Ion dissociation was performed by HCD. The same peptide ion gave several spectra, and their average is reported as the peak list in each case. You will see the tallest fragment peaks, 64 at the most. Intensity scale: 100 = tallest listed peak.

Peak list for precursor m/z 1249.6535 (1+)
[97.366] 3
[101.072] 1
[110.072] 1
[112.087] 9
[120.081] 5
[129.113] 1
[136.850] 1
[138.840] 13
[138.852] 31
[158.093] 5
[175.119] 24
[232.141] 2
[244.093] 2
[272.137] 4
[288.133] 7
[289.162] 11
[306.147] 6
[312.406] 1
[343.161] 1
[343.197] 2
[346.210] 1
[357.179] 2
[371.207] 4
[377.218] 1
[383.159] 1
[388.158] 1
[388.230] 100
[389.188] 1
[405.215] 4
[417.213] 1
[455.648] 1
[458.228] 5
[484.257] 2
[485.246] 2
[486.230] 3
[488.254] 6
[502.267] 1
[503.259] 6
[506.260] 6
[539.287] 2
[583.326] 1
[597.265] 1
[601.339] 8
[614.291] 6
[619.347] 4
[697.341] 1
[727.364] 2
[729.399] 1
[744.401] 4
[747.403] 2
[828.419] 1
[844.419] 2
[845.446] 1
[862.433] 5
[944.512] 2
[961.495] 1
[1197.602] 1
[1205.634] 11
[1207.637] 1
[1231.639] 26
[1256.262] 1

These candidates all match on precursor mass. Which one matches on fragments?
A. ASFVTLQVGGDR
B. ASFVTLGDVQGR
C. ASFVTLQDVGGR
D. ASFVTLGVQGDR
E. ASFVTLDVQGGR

ASFVTLQDVGGR, labeled C. Count the b and y ions that match: 10 for A, 9 for B, 15 for C, 8 for D and 12 for E.

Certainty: near certain, 99%
Peak assignments: y1 175.119 | y2 232.141 | y3 289.162 | y4 388.230 | y5 503.259 | y7 744.401 | y8 845.446 | y9 944.512 | b3 306.147 | b4 405.215 | b5 506.260 | b6 619.347 | b7 747.403 | b8 862.433 | b9 961.495 | y6-NH3 614.291 | y8-NH3 828.419 | b6-H2O 601.339 | b7-H2O 729.399 | b8-H2O 844.419 | a4 377.218 | parent-H2O 1231.639 | internal-QD 244.093 | internal-QDV 343.161 | internal-TLQ 343.197 | internal-LQD 357.179 | internal-TLQD 458.228 | imm. Q 101.072 | imm. R-NH3 112.087 | imm. F 120.081 | imm. R 129.113